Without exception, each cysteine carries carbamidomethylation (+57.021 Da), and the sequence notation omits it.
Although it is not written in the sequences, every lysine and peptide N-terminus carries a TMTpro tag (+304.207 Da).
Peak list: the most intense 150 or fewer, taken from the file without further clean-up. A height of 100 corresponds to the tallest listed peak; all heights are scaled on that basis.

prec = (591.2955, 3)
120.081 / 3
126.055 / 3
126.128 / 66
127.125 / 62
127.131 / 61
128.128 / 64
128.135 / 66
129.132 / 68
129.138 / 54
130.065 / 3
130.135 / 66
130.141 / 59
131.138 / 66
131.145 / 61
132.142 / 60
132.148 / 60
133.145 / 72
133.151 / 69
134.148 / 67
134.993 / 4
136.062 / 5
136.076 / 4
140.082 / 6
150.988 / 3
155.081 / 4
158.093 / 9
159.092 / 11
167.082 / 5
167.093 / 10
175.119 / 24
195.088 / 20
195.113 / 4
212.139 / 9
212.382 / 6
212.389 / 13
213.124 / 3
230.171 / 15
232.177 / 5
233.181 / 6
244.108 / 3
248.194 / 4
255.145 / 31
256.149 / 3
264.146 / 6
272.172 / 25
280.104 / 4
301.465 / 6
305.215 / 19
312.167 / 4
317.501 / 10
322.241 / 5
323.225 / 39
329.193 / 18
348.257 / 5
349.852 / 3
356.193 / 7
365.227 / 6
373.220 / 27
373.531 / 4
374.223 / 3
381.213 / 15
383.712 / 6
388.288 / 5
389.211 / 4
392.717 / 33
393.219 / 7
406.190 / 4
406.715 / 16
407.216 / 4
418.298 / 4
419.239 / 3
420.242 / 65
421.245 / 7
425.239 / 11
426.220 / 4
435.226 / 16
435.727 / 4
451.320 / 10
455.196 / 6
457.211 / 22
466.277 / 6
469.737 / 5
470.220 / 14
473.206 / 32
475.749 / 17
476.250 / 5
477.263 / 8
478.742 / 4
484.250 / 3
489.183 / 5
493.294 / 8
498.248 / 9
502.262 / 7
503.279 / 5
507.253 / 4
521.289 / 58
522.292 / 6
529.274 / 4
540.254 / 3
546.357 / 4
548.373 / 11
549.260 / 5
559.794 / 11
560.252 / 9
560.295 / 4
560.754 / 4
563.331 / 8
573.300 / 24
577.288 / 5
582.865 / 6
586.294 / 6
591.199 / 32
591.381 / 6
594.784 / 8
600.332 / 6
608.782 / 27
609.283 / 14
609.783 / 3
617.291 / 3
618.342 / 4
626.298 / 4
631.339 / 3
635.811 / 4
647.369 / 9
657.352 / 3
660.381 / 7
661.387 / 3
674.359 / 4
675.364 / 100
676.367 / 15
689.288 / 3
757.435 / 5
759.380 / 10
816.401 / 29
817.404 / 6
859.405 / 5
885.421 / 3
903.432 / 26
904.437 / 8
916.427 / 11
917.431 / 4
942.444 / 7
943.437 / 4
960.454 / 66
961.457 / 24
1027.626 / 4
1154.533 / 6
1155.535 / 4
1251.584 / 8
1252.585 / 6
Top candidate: DTPGHGSGWAETPR, probability 99%
Mods: only the fixed ones
Elemental formula: C70[13C]7H115N21[15N]2O25
Calculated monoisotopic mass: 1770.8610 Da
Explained intensity: 74%
Bond coverage: 13 of 13
Protein: Splicing factor 3B subunit 1 (Sf3b1, Q99NB9)
Measured neutral mass: 1770.865 Da
Residues whose order the peaks leave open: none
Explained peaks:
126.128 → reporter
127.125 → reporter
127.131 → reporter
128.128 → reporter
128.135 → reporter
129.132 → reporter
129.138 → reporter
130.135 → reporter
130.141 → reporter
131.138 → reporter
131.145 → reporter
132.142 → reporter
132.148 → reporter
133.145 → reporter
133.151 → reporter
134.148 → reporter
155.081 → internal PG
158.093 → y(1)-NH3+
159.092 → immonium W
167.093 → internal GH-CO
175.119 → y(1)+
195.088 → internal GH
244.108 → internal GW
255.145 → y(2)-NH3+
256.149 → y(2)-NH3+ iso1
272.172 → y(2)+
305.215 → whole tag
356.193 → y(3)-NH3+
373.220 → y(3)+
374.223 → y(3)+ iso1
406.715 → b(5)++
407.216 → b(5)++ iso1
420.242 → b(1)+
421.245 → b(1)+ iso1
426.220 → b(6)-H2O++
435.226 → b(6)++
435.727 → b(6)++ iso1
469.737 → b(7)-H2O++
478.742 → b(7)++
484.250 → y(4)-H2O+
493.294 → a(2)+
498.248 → b(8)-H2O++
502.262 → y(4)+
503.279 → b(2)-H2O+
507.253 → b(8)++
521.289 → b(2)+
522.292 → b(2)+ iso1
540.254 → y(10)-H2O++
549.260 → y(10)++
573.300 → y(5)+
600.332 → b(3)-H2O+
617.291 → y(12)-H2O++
618.342 → b(3)+
626.298 → y(12)++
635.811 → b(10)++
647.369 → a(4)+
657.352 → b(4)-H2O+
675.364 → b(4)+
676.367 → b(4)+ iso1
759.380 → y(6)+
816.401 → y(7)+
817.404 → y(7)+ iso1
885.421 → y(8)-H2O+
903.432 → y(8)+
904.437 → y(8)+ iso1
942.444 → y(9)-H2O+
960.454 → y(9)+
961.457 → y(9)+ iso1
1154.533 → y(11)+
1155.535 → y(11)+ iso1
1251.584 → y(12)+
1252.585 → y(12)+ iso1

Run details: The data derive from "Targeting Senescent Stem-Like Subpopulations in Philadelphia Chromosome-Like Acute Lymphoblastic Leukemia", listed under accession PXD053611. Taxonomy: Mus musculus. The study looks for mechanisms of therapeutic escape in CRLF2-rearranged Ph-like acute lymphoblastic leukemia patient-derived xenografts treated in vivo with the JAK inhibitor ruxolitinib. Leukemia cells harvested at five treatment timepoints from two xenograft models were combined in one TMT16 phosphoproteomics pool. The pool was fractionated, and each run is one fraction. Proteolysis: trypsin. Note that the data were acquired on Q Exactive HF with HCD fragmentation.